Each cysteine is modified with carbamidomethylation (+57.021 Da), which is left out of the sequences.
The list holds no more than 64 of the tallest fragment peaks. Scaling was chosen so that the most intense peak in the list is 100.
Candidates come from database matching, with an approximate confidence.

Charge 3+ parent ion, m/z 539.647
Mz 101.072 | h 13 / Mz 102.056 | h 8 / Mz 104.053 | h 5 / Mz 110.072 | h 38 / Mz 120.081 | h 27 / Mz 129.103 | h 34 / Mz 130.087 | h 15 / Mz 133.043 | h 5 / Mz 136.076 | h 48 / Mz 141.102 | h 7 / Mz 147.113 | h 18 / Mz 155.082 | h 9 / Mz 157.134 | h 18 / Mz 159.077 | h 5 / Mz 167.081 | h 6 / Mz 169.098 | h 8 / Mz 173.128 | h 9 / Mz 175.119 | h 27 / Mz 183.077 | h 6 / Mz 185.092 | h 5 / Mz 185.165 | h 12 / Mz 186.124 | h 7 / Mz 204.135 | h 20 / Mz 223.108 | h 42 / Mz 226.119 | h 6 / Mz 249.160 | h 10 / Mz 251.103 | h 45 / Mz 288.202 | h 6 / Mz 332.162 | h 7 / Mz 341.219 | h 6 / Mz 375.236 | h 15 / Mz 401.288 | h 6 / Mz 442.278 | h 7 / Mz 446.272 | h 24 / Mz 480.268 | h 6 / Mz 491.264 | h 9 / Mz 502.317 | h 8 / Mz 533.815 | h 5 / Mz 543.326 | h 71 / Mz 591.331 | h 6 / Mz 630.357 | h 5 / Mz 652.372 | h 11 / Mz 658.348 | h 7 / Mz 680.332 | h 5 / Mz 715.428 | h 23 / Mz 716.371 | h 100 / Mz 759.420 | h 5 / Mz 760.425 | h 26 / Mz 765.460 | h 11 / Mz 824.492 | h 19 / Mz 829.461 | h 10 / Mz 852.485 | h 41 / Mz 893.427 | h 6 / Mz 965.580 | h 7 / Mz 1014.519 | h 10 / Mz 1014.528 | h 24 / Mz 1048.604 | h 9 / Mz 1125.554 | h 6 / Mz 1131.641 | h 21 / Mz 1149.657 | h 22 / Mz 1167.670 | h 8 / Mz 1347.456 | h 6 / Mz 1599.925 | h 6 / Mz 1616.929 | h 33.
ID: RVFVVGGHITTFVGK
Reliability: 0.99
Calculated monoisotopic mass: 1615.9198 Da
Bond coverage: 9 of 14
Organism: Trypanosoma brucei
Order not fixed by the main ion series: R1-V4, V5-G6, F12-V13
Assigned peaks: immonium H = 110.072, immonium F = 120.081, y1-H2O = 129.103, y1-NH3 = 130.087, y1 = 147.113, y2-H2O = 186.124, y2 = 204.135, y9(2+) = 480.268, b4 = 502.317, b10(2+) = 533.815, y6 = 652.372, b7 = 715.428, y7 = 765.460, a8 = 824.492, b8 = 852.485, b9 = 965.580, b10-H2O = 1048.604, b11-H2O = 1149.657, b11 = 1167.670, parent = 1616.929

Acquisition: The material is from Trypanosoma brucei. Conditions of this sample: material: cells; time: bloodstream form. The digest was prepared with trypsin. Note that the instrument was Q Exactive. These are deconvoluted peaks, so an ion of higher charge, the precursor included, can appear at its 1+ m/z.